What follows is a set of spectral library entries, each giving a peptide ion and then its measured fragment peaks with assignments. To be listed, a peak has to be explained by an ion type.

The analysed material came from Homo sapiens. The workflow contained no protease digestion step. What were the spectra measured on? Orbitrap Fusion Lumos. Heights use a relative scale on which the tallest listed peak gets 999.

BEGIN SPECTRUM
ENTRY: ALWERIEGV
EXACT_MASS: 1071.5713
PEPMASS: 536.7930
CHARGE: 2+
mass/charge    RA             label
118.0867       19             y1
157.1340       224            a2
159.0922       99             W immonium
175.1084       56             y2
185.1291       68             b2
286.1406       17             y3-H2O
573.3375       75             y5
656.3538       31             b5
684.3698       16             y6-H2O
702.3807       227            y6
741.4434       14             a6
769.4383       39             b6
870.4492       18             y7-H2O
870.4871       16             a7
888.4603       999            y7
898.4810       144            b7
955.5020       59             b8
1001.5444      51             y8
END SPECTRUM
Conf.: 99%

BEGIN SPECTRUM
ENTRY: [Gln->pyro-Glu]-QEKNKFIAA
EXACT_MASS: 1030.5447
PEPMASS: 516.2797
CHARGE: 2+
mass/charge    RA             label
120.0812       34             F immonium
161.0927       118            y2
483.2215       17             b4
611.3170       42             b5
663.3856       19             y6
730.3905       64             a6
740.3757       99             b6-H2O
741.3607       19             b6-NH3
758.3863       206            b6
791.4808       37             y7
843.4760       372            a7
871.4704       353            b7
914.5124       412            a8
925.4799       43             b8-NH3
942.5066       94             b8
1031.5552      999            precursor
END SPECTRUM
Conf.: 99%

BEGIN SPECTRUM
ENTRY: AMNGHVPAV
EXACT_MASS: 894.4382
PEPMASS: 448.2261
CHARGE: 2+
mass/charge    RA             label
104.0532       88             M immonium
110.0717       142            H immonium
118.0867       306            y1
171.1134       68             y2-H2O
175.0906       713            a2
189.1239       77             y2
203.0856       187            b2
286.1772       274            y3
294.1571       156            internal GHV
309.1316       529            internal NGH
385.2462       78             y4
408.2004       999            internal NGHV
483.2146       145            a5
511.2097       311            b5
579.3271       79             y6
582.2837       208            a6
610.2786       916            b6
690.3036       46             b7-NH3
693.3702       332            y7
707.3325       251            b7
750.3745       191            a8
778.3692       495            b8
824.4119       54             y8
END SPECTRUM
Conf.: 99%

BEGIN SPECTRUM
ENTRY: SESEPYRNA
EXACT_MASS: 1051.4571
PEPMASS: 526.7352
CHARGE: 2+
mass/charge    RA             label
102.0554       12             E immonium
189.0877       264            a2
199.0721       35             b2-H2O
217.0829       321            b2
286.1046       73             b3-H2O
304.1152       69             b3
360.2006       21             y3
405.1634       14             a4
415.1478       58             b4-H2O
433.1582       20             b4
523.2644       34             y4
603.2910       35             y5-NH3
620.3175       999            y5
731.3508       21             y6-H2O
749.3607       130            y6
818.3828       39             y7-H2O
819.3698       19             y7-NH3
836.3927       784            y7
849.3773       21             b7
947.4238       17             y8-H2O
END SPECTRUM
Conf.: 99%

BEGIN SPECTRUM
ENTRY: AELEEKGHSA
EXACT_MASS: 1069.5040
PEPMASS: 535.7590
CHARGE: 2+
mass/charge    RA             label
110.0716       30             H immonium
173.0927       161            a2
177.0875       56             y2
195.0882       17             internal GH
201.0876       265            b2
215.1397       21             internal EL-CO
243.1346       39             internal EL
314.1721       52             b3
371.1686       51             y4
443.2153       21             b4
499.2641       73             y5
610.2967       48             y6-H2O
628.3073       139            y6
739.3398       115            y7-H2O
757.3503       294            y7
852.4240       148            y8-H2O
866.4398       120            a8
870.4348       795            y8
894.4350       162            b8
953.4722       20             a9
963.4561       54             b9-H2O
981.4664       252            b9
999.4766       189            y9
1070.5149      999            precursor
END SPECTRUM
Conf.: 99%